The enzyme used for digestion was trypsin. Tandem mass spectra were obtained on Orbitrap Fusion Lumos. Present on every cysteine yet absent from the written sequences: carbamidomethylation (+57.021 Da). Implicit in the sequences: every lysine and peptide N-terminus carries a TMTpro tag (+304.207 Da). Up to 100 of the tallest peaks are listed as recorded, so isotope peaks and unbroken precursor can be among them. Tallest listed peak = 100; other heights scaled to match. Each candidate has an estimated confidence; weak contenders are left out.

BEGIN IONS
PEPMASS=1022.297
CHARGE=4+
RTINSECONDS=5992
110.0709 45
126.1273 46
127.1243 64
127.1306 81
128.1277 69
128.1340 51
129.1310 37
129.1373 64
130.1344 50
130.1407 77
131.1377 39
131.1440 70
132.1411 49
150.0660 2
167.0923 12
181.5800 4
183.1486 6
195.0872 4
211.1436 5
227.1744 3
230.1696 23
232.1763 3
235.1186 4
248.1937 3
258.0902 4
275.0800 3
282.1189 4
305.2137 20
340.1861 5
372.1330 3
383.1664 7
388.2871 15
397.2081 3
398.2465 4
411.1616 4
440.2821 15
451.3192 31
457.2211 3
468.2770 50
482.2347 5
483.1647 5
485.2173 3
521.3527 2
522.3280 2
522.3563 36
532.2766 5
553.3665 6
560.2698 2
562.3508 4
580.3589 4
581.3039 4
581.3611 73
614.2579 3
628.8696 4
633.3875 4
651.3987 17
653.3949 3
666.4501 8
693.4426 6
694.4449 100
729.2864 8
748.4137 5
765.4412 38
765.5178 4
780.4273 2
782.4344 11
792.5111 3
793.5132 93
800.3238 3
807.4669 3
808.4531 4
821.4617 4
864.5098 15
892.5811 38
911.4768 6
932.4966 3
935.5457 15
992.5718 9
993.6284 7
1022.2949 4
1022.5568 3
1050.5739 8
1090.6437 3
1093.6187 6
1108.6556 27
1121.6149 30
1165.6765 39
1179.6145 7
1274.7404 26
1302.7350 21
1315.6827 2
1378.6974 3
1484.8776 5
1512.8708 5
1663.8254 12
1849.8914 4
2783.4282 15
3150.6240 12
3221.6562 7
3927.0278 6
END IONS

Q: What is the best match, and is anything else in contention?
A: YLIVVTDGHPLEGYKEPCGGLEDAVNEAK
Reliability: 0.99
Next best: none found

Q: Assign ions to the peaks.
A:
m/z 110.0709: imm(H)
m/z 126.1273: tag reporter
m/z 127.1243: tag reporter
m/z 127.1306: tag reporter
m/z 128.1277: tag reporter
m/z 128.1340: tag reporter
m/z 129.1310: tag reporter
m/z 129.1373: tag reporter
m/z 130.1344: tag reporter
m/z 130.1407: tag reporter
m/z 131.1377: tag reporter
m/z 131.1440: tag reporter
m/z 132.1411: tag reporter
m/z 167.0923: internal GH-CO
m/z 183.1486: internal PL-CO
m/z 195.0872: internal GH
m/z 211.1436: internal PL
m/z 227.1744: internal LI
m/z 235.1186: internal HP
m/z 258.0902: internal PC
m/z 275.0800: internal CGG
m/z 305.2137: cleaved tag
m/z 340.1861: internal PLE
m/z 372.1330: internal PCGG
m/z 397.2081: internal PLEG
m/z 411.1616: internal TDGH
m/z 440.2821: a1
m/z 451.3192: y1
m/z 468.2770: b1
m/z 485.2173: internal PCGGL
m/z 522.3563: y2
m/z 553.3665: a2
m/z 560.2698: internal PLEGY
m/z 562.3508: internal KE
m/z 581.3039: y8-H2O^2
m/z 581.3611: b2
m/z 614.2579: internal PCGGLE
m/z 633.3875: y3-H2O
m/z 651.3987: y3
m/z 653.3949: internal GYK
m/z 666.4501: a3
m/z 694.4449: b3
m/z 748.4137: y4-NH3
m/z 765.4412: y4
m/z 765.5178: a4
m/z 782.4344: internal EGYK
m/z 793.5132: b4
m/z 808.4531: b16^3
m/z 821.4617: b12^2
m/z 864.5098: y5
m/z 892.5811: b5
m/z 935.5457: y6
m/z 992.5718: internal PLEGYK
m/z 993.6284: b6
m/z 1022.2949: parent^4
m/z 1050.5739: y7
m/z 1090.6437: b7-H2O
m/z 1108.6556: b7
m/z 1165.6765: b8
m/z 1179.6145: y8
m/z 1274.7404: a9
m/z 1302.7350: b9
m/z 1484.8776: a11
m/z 1512.8708: b11
m/z 1663.8254: y13

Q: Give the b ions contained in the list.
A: b1, b2, b3, b4, b5, b6, b7, b8, b9, b11, b12 and b16.

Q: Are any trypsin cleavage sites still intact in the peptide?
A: 1 left uncut: after K15.

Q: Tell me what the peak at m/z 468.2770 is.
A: m/z 468.2770: b1, the first residue (Y), charge 1+.